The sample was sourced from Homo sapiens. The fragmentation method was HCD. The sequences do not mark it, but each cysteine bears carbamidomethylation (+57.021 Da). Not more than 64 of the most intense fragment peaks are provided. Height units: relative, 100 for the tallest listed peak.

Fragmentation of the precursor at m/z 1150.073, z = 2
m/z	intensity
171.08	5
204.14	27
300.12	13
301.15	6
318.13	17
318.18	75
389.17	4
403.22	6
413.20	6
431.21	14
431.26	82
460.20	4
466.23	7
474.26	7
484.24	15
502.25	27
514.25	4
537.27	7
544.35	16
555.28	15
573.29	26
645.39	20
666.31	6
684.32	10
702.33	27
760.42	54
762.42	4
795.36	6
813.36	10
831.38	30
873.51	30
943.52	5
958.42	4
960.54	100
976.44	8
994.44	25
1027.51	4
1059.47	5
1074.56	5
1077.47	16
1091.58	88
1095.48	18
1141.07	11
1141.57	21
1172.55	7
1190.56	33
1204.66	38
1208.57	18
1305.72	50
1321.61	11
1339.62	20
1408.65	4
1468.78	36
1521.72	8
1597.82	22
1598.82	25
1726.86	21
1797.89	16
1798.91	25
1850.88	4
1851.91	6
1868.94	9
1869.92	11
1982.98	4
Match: STELAAEEYTLMSIDTIINGK [high, 99%]
Modified residues: none
Calculated monoisotopic mass: 2298.1301 Da
Protein match: Glutamate--cysteine ligase catalytic subunit (GCLC, P48506)
Position in protein: 507-527
Neutral mass: 2298.131 Da
Residues the ladder does not order: S1-E3, G20-K21
Annotation: 171.08: b2-H2O, 204.14: y2, 300.12: b3-H2O, 301.15: y3-NH3, 318.13: b3, 318.18: y3, 403.22: a4, 413.20: b4-H2O, 431.21: b4, 431.26: y4, 474.26: a5, 484.24: b5-H2O, 502.25: b5, 544.35: y5, 555.28: b6-H2O, 573.29: b6, 645.39: y6, 684.32: b7-H2O, 702.33: b7, 760.42: y7, 813.36: b8-H2O, 831.38: b8, 873.51: y8, 943.52: y9-NH3, 960.54: y9, 976.44: b9-H2O, 994.44: b9, 1074.56: y10-NH3, 1077.47: b10-H2O, 1091.58: y10, 1095.48: b10, 1141.07: p-H2O(2+), 1141.57: p-NH3(2+), 1190.56: b11-H2O, 1204.66: y11, 1208.57: b11, 1305.72: y12, 1321.61: b12-H2O, 1339.62: b12, 1408.65: b13-H2O, 1468.78: y13, 1521.72: b14-H2O, 1597.82: y14, 1598.82: y14 M+1, 1726.86: y15, 1797.89: y16, 1798.91: y16 M+1, 1850.88: b17-H2O, 1851.91: y17-NH3, 1868.94: y17